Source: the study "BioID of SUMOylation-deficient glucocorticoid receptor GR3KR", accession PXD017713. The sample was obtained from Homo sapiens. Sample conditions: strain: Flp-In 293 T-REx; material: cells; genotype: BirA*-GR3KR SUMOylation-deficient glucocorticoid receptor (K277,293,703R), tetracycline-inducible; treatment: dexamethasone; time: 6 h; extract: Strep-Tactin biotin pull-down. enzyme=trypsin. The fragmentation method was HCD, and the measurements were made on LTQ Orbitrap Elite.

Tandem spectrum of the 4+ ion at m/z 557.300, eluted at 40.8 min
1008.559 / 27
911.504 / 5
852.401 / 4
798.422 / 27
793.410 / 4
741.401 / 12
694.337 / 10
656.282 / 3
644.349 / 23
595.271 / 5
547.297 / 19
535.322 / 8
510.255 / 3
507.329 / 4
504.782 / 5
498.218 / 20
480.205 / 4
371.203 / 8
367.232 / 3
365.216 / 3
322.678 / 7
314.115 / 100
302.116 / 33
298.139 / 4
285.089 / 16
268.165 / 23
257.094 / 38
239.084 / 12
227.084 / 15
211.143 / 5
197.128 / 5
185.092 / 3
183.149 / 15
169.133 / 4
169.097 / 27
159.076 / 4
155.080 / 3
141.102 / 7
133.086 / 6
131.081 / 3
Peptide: ASPSPTDPVVPAVPIGPPPAGFR
Estimated confidence: fairly confident, 90%
Not ruled out: nothing close
Molecular formula: C103H160N26O29
Calculated mass: 2225.1845 Da
Explained intensity: 40%
Cleavages seen: 9 of 22
Measured neutral mass: 2225.171 Da
Peaks accounted for:
1008.559 / 27 "y10"
911.504 / 5 "y9"
852.401 / 4 "b9"
798.422 / 27 "y8"
793.410 / 4 "?"
741.401 / 12 "y7"
694.337 / 10 "?"
656.282 / 3 "b7"
644.349 / 23 "y6"
595.271 / 5 "internal PSPTDP"
547.297 / 19 "y5"
535.322 / 8 "internal PAVPIG"
510.255 / 3 "internal PTDPV"
507.329 / 4 "?"
504.782 / 5 "y10^2"
498.218 / 20 "internal PSPTD"
480.205 / 4 "?"
371.203 / 8 "y7^2"
367.232 / 3 "internal VVPA"
365.216 / 3 "internal PAVP"
322.678 / 7 "y6^2"
314.115 / 100 "?"
302.116 / 33 "?"
298.139 / 4 "?"
285.089 / 16 "?"
268.165 / 23 "internal VPA"
257.094 / 38 "?"
239.084 / 12 "?"
227.084 / 15 "?"
211.143 / 5 "?"
197.128 / 5 "?"
185.092 / 3 "?"
183.149 / 15 "?"
169.133 / 4 "?"
169.097 / 27 "?"
159.076 / 4 "b2"
155.080 / 3 "?"
141.102 / 7 "?"
133.086 / 6 "?"
131.081 / 3 "a2"